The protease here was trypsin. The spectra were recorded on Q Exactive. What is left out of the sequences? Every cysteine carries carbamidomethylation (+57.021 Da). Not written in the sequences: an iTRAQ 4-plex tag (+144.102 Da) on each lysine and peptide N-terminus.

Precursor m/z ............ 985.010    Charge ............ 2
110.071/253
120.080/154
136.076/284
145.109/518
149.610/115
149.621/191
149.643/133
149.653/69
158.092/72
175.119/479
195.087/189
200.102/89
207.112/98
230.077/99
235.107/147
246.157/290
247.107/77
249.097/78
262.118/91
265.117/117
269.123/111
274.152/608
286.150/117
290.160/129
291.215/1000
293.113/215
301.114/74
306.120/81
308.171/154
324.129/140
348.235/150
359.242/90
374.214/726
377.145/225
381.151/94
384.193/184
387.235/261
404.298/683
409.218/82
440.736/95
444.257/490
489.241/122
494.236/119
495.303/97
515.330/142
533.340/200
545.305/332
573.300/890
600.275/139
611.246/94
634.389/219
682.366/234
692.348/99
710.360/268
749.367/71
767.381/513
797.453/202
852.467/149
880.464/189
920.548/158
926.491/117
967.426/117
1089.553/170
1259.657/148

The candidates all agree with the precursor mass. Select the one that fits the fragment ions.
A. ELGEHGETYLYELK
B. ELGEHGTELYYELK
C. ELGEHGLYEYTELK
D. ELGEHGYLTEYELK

ELGEHGLYEYTELK (C).

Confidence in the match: confident
Labelled peaks: 110.071 is immonium H | 136.076 is immonium Y | 145.109 is intact tag | 195.087 is int(HG) | 246.157 is a1 | 247.107 is int(YT-H2O) | 265.117 is int(YT) | 274.152 is b1 | 291.215 is y1 | 293.113 is int(YE) | 306.120 is int(GEH-H2O) | 308.171 is int(HGL) | 324.129 is int(GEH) | 359.242 is a2 | 381.151 is int(GEHG) | 387.235 is b2 | 404.298 is y2 | 440.736 is b7²⁺ | 444.257 is b3 | 515.330 is y3-H2O | 533.340 is y3 | 545.305 is a4 | 573.300 is b4 | 634.389 is y4 | 682.366 is a5 | 692.348 is b5-H2O | 710.360 is b5 | 749.367 is b6-H2O | 767.381 is b6 | 797.453 is y5 | 852.467 is a7 | 880.464 is b7 | 926.491 is y6 | 1089.553 is y7 | 1259.657 is y9